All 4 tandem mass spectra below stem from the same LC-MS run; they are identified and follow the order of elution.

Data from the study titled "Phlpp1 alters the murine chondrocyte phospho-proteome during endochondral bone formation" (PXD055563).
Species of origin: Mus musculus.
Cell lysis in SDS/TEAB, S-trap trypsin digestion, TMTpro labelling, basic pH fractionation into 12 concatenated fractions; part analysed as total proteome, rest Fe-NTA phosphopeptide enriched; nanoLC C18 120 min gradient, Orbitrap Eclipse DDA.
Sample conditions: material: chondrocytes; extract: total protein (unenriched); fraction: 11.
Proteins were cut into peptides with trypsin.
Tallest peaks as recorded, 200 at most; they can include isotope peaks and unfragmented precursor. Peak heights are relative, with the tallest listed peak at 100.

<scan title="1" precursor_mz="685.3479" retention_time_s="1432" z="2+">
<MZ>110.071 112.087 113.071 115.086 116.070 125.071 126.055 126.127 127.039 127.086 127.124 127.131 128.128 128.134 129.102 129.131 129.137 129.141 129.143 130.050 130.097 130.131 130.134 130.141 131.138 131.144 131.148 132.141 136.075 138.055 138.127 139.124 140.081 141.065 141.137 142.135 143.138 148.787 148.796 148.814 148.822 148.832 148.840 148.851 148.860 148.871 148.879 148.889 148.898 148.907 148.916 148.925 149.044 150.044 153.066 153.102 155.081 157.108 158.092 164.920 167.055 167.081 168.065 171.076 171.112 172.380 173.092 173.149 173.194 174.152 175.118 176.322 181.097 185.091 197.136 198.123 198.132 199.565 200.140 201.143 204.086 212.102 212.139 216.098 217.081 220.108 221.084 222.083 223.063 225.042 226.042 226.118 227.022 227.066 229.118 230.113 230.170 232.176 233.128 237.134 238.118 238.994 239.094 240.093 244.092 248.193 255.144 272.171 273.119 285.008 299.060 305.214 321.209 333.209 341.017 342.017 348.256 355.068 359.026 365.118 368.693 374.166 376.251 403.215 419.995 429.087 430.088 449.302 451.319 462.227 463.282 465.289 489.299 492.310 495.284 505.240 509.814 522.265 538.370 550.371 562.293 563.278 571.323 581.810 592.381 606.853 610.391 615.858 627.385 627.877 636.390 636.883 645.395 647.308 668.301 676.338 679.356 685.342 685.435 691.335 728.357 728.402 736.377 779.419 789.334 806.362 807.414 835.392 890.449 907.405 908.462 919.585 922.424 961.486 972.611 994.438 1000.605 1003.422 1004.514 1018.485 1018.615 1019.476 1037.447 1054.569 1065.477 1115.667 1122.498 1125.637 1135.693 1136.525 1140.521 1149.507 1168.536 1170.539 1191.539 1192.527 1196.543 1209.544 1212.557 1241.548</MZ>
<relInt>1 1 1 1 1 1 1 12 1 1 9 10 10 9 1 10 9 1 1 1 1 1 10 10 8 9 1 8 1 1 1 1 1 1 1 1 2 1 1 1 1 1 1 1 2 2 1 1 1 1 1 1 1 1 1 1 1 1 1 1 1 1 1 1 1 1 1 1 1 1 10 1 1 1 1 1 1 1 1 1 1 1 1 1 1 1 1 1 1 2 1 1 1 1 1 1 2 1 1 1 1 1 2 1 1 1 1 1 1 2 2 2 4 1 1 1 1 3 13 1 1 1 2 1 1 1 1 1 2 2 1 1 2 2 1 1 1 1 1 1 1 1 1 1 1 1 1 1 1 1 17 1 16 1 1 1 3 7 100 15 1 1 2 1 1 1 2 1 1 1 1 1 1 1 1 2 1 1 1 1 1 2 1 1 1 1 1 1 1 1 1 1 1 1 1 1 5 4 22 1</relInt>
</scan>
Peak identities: 175.118 y1 +R, 462.227 y4 +ATD, 563.278 y5 +T, 691.335 y7 +GA, 806.362 y8 +D, 907.405 y9 +T, 994.438 y10 +S, 376.251 b1 +(tmtpro)-A, 463.282 b2 +S, 679.356 b4 +TD, 736.377 b5 +G, 807.414 b6 +A, 908.462 b7 +T, 157.108 y1-H2O, 158.092 y1-NH3, 273.119 y2-NH3, 374.166 y3-NH3, 789.334 y8-NH3, 890.449 b7-H2O, 961.486 b8-H2O, 348.256 a1, 779.419 a6, 676.338 prec-H2O 2+, 685.342 prec 2+, 212.102 int GAT-H2O, 230.113 int GAT, 244.092 int DGA, 112.087 imm. R-NH3, 305.214 whole tag, 126.127 reporter, 127.124 reporter, 127.131 reporter, 128.128 reporter, 128.134 reporter, 129.131 reporter, 129.137 reporter, 129.141 reporter, 129.143 reporter, 130.131 reporter, 130.134 reporter, 130.141 reporter, 131.138 reporter, 131.144 reporter, 131.148 reporter, 132.141 reporter
Possible peptides: {"(tmtpro)-ASTDGATATDR": "high, 99%"}
Modifications: a TMTpro tag on the N-terminus; Molecular formula: C48[13C]7H93N15[15N]2O23

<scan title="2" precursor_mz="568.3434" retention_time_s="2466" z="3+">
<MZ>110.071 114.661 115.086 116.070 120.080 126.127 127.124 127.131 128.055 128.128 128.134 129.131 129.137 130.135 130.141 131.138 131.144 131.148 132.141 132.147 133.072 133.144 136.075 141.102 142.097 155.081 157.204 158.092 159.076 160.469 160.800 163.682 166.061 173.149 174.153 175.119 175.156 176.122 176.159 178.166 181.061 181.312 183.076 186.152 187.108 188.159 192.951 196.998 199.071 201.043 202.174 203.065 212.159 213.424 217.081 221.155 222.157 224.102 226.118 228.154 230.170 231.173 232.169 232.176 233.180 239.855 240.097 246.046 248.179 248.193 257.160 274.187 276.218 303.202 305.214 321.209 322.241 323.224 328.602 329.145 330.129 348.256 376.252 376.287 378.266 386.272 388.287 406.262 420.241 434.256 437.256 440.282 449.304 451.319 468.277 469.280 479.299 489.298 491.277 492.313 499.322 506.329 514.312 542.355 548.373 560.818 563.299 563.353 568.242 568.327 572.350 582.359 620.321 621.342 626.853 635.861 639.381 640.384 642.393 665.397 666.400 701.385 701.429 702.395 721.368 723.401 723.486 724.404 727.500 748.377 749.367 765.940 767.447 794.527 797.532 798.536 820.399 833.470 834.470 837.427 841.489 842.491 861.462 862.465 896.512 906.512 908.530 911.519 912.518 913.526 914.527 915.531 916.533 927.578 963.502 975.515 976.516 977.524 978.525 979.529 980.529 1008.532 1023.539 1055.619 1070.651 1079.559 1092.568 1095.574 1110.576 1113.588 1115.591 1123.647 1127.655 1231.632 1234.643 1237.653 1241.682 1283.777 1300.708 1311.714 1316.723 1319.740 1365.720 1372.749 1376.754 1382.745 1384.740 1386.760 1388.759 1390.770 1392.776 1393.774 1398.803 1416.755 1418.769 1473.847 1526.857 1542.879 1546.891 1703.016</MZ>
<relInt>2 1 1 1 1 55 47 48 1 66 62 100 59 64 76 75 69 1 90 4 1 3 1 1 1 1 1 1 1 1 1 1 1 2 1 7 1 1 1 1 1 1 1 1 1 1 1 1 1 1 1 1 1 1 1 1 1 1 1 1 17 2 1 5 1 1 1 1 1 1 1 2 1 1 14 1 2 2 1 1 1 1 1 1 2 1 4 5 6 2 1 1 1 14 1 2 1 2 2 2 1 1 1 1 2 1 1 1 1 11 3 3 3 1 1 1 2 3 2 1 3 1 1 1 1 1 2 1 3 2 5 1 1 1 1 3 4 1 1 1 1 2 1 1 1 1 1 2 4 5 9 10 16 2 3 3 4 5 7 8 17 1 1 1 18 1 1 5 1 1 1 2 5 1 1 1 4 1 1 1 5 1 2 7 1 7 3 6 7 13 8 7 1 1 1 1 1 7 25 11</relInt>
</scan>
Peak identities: 451.319 y1 +K(tmtpro), 542.355 y4 2+ +EAK(tmtpro), 1283.777 y6 +AE, 642.393 y6 2+, 420.241 b1 +(tmtpro)-D, 491.277 b2 +A, 620.321 b3 +E, 749.367 b4 +E, 820.399 b5 +A, 626.853 b6 2+ +K(tmtpro), 721.368 a4, 1703.016 prec, 305.214 whole tag, 126.127 reporter, 127.124 reporter, 127.131 reporter, 128.128 reporter, 128.134 reporter, 129.131 reporter, 129.137 reporter, 130.135 reporter, 130.141 reporter, 131.138 reporter, 131.144 reporter, 131.148 reporter, 132.141 reporter, 132.147 reporter, 133.144 reporter
Possible peptides: {"(tmtpro)-DAEEAK(tmtpro)K(tmtpro)": "fairly high, 90%"}
Modifications: a TMTpro tag on the N-terminus, a TMTpro tag on K6 and a TMTpro tag on K7; Molecular formula: C56[13C]21H130N12[15N]6O23

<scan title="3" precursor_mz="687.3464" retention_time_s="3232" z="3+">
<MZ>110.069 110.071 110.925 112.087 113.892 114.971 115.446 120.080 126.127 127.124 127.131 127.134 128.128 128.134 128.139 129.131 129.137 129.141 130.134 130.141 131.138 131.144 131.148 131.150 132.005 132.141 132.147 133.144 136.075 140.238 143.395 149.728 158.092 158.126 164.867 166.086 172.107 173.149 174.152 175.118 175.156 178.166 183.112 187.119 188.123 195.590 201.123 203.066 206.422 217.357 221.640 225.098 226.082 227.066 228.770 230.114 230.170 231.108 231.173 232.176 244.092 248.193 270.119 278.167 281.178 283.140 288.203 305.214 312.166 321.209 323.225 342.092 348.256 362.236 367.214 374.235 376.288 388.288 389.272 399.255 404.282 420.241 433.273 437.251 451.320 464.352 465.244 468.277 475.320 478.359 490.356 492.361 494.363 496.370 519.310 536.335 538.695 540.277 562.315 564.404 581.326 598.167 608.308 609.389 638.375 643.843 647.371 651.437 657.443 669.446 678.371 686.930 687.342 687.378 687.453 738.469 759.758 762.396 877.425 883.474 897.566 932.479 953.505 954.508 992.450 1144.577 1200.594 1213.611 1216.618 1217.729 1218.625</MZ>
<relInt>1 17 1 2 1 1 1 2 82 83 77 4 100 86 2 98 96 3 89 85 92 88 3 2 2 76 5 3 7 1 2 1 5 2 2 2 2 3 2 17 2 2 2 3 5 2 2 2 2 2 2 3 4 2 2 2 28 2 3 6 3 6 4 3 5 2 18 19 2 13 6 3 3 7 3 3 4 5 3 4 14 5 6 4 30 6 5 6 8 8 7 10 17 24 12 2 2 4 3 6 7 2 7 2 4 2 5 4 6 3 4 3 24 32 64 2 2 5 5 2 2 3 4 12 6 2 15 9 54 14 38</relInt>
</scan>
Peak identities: 451.320 y1 +K(tmtpro), 564.404 y2 +L, 651.437 y3 +S, 738.469 y4 +S, 404.282 b1 +(tmtpro)-V, 519.310 b2 +D, 647.371 b3 +Q, 762.396 b4 +D, 877.425 b5 +D, 992.450 b6 +D, 376.288 a1, 305.214 whole tag, 126.127 reporter, 127.124 reporter, 127.131 reporter, 127.134 reporter, 128.128 reporter, 128.134 reporter, 128.139 reporter, 129.131 reporter, 129.137 reporter, 129.141 reporter, 130.134 reporter, 130.141 reporter, 131.138 reporter, 131.144 reporter, 131.148 reporter, 131.150 reporter, 132.141 reporter, 132.147 reporter, 133.144 reporter
Possible peptides: {"(tmtpro)-VDQDDDQDSSSLK(tmtpro)": "fairly high, 90%"}
Modifications: a TMTpro tag on the N-terminus and a TMTpro tag on K13; Molecular formula: C72[13C]14H140N18[15N]4O35

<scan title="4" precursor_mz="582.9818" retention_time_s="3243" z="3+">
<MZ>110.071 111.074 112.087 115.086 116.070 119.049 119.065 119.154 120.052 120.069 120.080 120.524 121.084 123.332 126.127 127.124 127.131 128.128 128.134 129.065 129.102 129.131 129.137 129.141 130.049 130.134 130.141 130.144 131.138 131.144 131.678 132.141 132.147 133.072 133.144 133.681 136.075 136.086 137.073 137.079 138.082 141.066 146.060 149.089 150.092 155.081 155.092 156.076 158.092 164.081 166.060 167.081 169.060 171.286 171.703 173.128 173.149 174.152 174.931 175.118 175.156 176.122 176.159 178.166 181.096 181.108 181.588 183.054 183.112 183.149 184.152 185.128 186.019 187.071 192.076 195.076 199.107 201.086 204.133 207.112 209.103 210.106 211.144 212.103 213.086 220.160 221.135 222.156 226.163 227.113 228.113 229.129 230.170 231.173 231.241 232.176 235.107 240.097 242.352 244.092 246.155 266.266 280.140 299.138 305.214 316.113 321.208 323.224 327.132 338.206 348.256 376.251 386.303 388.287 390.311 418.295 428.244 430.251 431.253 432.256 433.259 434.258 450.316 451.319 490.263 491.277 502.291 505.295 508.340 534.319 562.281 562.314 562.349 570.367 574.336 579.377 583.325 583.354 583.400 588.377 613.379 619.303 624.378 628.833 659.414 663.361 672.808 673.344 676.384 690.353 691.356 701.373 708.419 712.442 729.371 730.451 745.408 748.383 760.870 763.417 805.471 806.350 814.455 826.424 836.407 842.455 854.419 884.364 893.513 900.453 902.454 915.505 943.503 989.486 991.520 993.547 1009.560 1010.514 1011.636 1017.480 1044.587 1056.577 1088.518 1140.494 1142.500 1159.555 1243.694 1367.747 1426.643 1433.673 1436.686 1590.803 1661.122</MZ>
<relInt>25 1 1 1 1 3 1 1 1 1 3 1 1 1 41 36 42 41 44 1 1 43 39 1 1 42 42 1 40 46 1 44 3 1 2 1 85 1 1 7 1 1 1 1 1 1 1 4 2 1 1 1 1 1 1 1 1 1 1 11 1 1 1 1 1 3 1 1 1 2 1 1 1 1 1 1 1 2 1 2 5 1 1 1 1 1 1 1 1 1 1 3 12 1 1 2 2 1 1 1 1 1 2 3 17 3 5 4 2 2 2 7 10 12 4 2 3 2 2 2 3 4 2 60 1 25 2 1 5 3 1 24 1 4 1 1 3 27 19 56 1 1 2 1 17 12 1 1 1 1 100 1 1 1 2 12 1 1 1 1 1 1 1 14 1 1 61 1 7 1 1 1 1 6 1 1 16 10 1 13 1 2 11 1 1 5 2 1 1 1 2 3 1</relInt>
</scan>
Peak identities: 451.319 y1 +K(tmtpro), 226.163 y1 2+, 588.377 y2 +H, 659.414 y3 +A, 730.451 y4 +A, 893.513 y5 +Y, 1056.577 y6 +Y, 628.833 y8 2+ +AE, 376.251 b1 +(tmtpro)-A, 491.277 b2 +D, 562.314 b3 +A, 691.356 b4 +E, 854.419 b5 +Y, 1017.480 b6 +Y, 1088.518 b7 +A, 1159.555 b8 +A, 570.367 y2-H2O, 712.442 y4-H2O, 673.344 b4-H2O, 836.407 b5-H2O, 348.256 a1, 534.319 a3, 663.361 a4, 826.424 a5, 989.486 a6, 181.108 int AH-CO, 187.071 int DA, 201.086 int AE, 207.112 int YA-CO, 209.103 int AH, 235.107 int YA, 280.140 int AAH, 299.138 int YY-CO, 316.113 int DAE, 327.132 int YY, 110.071 imm. H, 136.075 imm. Y, 305.214 whole tag, 126.127 reporter, 127.124 reporter, 127.131 reporter, 128.128 reporter, 128.134 reporter, 129.131 reporter, 129.137 reporter, 129.141 reporter, 130.134 reporter, 130.141 reporter, 130.144 reporter, 131.138 reporter, 131.144 reporter, 132.141 reporter, 132.147 reporter, 133.144 reporter, 111.074 imm. H isotope, 137.079 imm. Y isotope, 138.082 imm. Y 2nd isotope, 210.106 int AH isotope
Possible peptides: {"(tmtpro)-ADAEYYAAHK(tmtpro)": "high, 99%"}
Modifications: a TMTpro tag on the N-terminus and a TMTpro tag on K10; Molecular formula: C67[13C]14H121N15[15N]4O23
Probably mixed in: (tmtpro)-IEESIDR, charge 2, m/z 583.32; its peaks: 175.118 y1, 490.263 y4, 619.303 y5, 676.384 b3, 763.417 b4, 991.520 b6